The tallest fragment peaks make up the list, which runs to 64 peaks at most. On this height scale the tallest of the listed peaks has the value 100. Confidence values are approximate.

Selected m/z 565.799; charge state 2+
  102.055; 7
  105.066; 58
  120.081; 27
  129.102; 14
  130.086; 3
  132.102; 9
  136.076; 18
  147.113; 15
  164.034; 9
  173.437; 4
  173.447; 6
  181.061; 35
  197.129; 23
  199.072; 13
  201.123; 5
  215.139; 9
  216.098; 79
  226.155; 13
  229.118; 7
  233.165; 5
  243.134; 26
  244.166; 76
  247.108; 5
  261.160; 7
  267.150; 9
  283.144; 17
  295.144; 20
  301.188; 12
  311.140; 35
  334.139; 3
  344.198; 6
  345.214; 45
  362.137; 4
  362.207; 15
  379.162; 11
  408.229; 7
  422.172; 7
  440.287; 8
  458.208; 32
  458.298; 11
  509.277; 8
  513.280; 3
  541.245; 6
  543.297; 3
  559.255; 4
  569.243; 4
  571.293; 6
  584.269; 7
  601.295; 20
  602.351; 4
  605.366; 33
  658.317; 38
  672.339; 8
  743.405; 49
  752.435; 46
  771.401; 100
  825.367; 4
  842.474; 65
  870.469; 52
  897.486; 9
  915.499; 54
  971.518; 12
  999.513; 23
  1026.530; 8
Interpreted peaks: {"immonium F": 120.08, "y(1)-H2O": 129.10, "y(1)-NH3": 130.09, "immonium Y": 136.08, "y(1)": 147.11, "b(2)-NH3": 199.07, "b(2)": 216.10, "y(2)-H2O": 226.16, "y(2)": 244.17, "FIT-H2O internal": 344.20, "y(3)": 345.21, "b(3)-NH3": 362.14, "FIT internal": 362.21, "b(3)": 379.16, "FFI internal": 408.23, "y(4)-H2O": 440.29, "YFF internal": 458.21, "y(4)": 458.30, "FFIT internal": 509.28, "y(8)-H2O++": 513.28, "YFFI internal": 571.29, "y(5)": 605.37, "y(6)": 752.44, "y(7)-H2O": 897.49, "y(7)": 915.50, "y(8)-NH3": 1026.53}
Call: SQYFFITPK (confident)
PTMs: none
Matched intensity: 44%
From protein: Structural maintenance of chromosomes protein 5 (SMC5, Q8IY18)
Neutral mass: 1129.583 Da
Stretches of unproven order: S1-Q2

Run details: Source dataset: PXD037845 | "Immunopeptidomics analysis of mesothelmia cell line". The biological material was derived from Homo sapiens. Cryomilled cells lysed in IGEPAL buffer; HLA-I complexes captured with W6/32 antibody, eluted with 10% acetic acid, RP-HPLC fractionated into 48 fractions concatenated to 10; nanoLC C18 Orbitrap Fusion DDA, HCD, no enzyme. Protease: none. Acquired on Orbitrap Fusion.